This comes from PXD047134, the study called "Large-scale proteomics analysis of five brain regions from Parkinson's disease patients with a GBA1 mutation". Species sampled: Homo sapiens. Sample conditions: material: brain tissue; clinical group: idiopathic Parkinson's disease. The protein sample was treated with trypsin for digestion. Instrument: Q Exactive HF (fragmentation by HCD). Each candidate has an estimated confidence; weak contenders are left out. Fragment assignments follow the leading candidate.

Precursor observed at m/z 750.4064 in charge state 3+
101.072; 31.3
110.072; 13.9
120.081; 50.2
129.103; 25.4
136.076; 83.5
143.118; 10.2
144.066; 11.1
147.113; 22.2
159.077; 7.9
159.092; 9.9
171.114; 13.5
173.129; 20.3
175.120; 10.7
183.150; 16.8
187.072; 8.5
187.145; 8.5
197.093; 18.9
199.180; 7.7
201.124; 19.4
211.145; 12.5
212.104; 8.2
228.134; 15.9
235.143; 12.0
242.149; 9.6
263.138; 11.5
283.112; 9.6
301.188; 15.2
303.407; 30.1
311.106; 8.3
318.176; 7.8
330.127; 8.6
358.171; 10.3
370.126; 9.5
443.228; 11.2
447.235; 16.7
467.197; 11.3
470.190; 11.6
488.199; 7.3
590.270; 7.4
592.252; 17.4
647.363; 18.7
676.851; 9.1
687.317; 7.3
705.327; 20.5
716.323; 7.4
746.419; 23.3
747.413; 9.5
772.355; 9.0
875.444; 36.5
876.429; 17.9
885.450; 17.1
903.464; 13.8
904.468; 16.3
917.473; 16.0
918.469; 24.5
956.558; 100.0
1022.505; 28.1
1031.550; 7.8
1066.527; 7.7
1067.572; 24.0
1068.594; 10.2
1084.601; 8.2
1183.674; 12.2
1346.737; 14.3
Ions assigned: 147.113 y1; 447.235 y3; 647.363 y5; 746.419 y6; 956.558 y8; 1084.601 y9; 1183.674 y10; 1346.737 y11; 201.124 b2; 590.270 b6; 903.464 b9; 1066.527 b10; 129.103 y1-H2O; 885.450 b9-H2O; 173.129 a2; 101.072 Imm-Q; 110.072 Imm-H; 136.076 Imm-Y
Best hit: ISGTAC[Carbamidomethyl]LTVYVQPIVSLHYK
Estimated confidence: 99%
Competing matches: nothing close
Mods: carbamidomethylation on C6
Chemical formula: C103H165N25O29S
Share of listed intensity explained: 41%
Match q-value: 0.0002
Neutral mass: 2248.197 Da